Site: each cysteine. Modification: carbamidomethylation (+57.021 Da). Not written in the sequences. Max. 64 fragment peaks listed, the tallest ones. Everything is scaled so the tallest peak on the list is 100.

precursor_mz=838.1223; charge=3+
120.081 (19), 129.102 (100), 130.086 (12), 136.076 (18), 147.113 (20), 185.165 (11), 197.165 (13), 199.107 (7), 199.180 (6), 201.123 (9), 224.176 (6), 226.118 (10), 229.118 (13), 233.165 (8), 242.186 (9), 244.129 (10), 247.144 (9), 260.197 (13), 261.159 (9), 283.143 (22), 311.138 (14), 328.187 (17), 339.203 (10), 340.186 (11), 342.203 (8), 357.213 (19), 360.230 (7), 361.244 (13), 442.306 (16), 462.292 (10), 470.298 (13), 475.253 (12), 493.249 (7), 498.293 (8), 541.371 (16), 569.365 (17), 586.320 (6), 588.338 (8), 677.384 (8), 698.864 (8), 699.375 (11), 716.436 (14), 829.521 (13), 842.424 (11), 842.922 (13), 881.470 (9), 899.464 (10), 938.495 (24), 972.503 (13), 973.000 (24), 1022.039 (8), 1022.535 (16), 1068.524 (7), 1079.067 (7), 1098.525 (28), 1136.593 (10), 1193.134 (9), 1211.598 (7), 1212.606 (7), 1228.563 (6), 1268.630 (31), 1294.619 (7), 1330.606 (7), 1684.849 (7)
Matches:
1. KLDIVFITADKGLCGGFNTTTIK: 99%
PTMs: only the fixed ones | Molecular formula: C113H186N28O34S | Theoretical neutral mass: 2511.3407 Da | Matched intensity: 75% | Cleavages seen: 17 of 22 | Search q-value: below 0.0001 | Protein match: ATP synthase gamma chain (atpG, A0AAI8QGD5) | Taxon: Helicobacter cinaedi
Explained peaks:
* 120.081 = imm. F
* 129.102 = y1-H2O
* 130.086 = y1-NH3
* 147.113 = y1
* 201.123 = internal LD-CO
* 224.176 = b2-H2O
* 229.118 = internal LD
* 233.165 = internal FI-CO
* 242.186 = b2
* 244.129 = internal DK
* 247.144 = internal VF
* 260.197 = y2
* 261.159 = internal FI
* 328.187 = internal DIV
* 339.203 = b3-H2O
* 340.186 = b3-NH3
* 342.203 = internal LDI
* 357.213 = b3
* 360.230 = internal IVF
* 361.244 = y3
* 442.306 = a4
* 462.292 = y4
* 470.298 = b4
* 475.253 = internal DIVF
* 541.371 = a5
* 569.365 = b5
* 677.384 = y6
* 698.864 = y13^2
* 716.436 = b6
* 829.521 = b7
* 842.424 = y16^2
* 842.922 = y16^2 iso1
* 881.470 = y8
* 938.495 = y9
* 972.503 = y18^2
* 973.000 = y18^2 iso1
* 1022.039 = y19^2
* 1022.535 = y19^2 iso1
* 1098.525 = y10
* 1211.598 = y11
* 1212.606 = y11 iso1
* 1268.630 = y12

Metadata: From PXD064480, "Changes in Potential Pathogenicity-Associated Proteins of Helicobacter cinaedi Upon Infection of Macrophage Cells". Sample species: Helicobacter cinaedi CCUG 18818 = ATCC BAA-847. Proteome of Helicobacter cinaedi strain BAA-847 was profiled under standard culture conditions and after 24 h infection of M1-type macrophages derived from donor blood, to find proteins linked to pathogenicity and foam cell formation. The sample: strain: ATCC BAA-847. Digestion of the proteins employed trypsin. Run on Q Exactive HF.